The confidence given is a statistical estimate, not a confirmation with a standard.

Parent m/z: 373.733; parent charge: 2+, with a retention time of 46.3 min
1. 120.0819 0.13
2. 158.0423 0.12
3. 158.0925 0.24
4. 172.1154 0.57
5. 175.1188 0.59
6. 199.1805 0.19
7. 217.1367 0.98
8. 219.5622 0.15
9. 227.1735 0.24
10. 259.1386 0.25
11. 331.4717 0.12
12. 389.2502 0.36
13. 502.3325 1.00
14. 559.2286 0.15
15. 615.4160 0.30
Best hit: MLKIGGK (high, 90%)
Modified residues: none
Monoisotopic mass: 745.4520 Da
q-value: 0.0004
Protein match: DNA-binding SCF ubiquitin ligase subunit (CAALFM_C300380CA, Q5A7N7)
Organism: Candida albicans
Interpreted peaks:
502.3325	y5+
217.1367	a2+
615.4160	y6+

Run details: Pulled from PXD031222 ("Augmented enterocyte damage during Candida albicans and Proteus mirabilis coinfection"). Species listed for the study: Candida albicans and Proteus mirabilis HI4320. Recorded for this sample: strain: HI4320; medium: KBM cell culture medium; treatment: none (unconditioned medium); time: 5 h. Proteolytic enzyme: trypsin. For these measurements the instrument was Q Exactive HF.